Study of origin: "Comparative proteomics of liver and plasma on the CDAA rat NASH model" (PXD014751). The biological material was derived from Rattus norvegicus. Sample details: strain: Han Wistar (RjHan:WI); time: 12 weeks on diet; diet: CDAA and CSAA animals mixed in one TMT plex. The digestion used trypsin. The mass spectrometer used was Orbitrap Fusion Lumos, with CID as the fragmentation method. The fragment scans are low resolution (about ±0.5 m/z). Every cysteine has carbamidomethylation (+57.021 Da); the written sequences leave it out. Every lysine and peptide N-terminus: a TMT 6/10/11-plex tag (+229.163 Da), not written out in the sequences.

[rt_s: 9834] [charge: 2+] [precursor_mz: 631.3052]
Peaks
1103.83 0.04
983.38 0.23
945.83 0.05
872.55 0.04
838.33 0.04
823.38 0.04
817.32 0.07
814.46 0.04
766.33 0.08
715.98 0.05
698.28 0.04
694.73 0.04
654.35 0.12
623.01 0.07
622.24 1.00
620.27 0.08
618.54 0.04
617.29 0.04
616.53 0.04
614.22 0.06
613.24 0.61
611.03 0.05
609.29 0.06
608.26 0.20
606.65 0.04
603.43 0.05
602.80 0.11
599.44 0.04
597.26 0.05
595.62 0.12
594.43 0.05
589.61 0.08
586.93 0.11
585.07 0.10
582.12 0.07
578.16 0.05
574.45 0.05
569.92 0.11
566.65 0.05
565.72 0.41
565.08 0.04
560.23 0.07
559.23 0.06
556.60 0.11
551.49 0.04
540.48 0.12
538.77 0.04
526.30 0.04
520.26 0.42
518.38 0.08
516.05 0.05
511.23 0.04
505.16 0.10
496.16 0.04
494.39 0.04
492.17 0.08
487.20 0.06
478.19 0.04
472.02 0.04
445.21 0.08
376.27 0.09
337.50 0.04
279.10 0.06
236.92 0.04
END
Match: NTYGTGCFL, probability 0.99
Elemental formula: C53[13C]4H85N12[15N]O17S | Calculated monoisotopic mass: 1260.6012 Da | Matched intensity: 32% | Precursor neutral mass: 1260.596 Da | Specificity: one end was not made by the enzyme | Residues whose order the peaks leave open: N1-T2, F8-L9
Ions assigned:
* 279.10 = y_2
* 496.16 = y_4
* 597.26 = y_5
* 654.35 = y_6
* 817.32 = y_7
* 445.21 = b_2
* 608.26 = b_3
* 766.33 = b_5
* 823.38 = b_6
* 983.38 = b_7
* 478.19 = y_4-H2O
* 622.24 = prec-H2O++
* 609.29 = b_3 isotope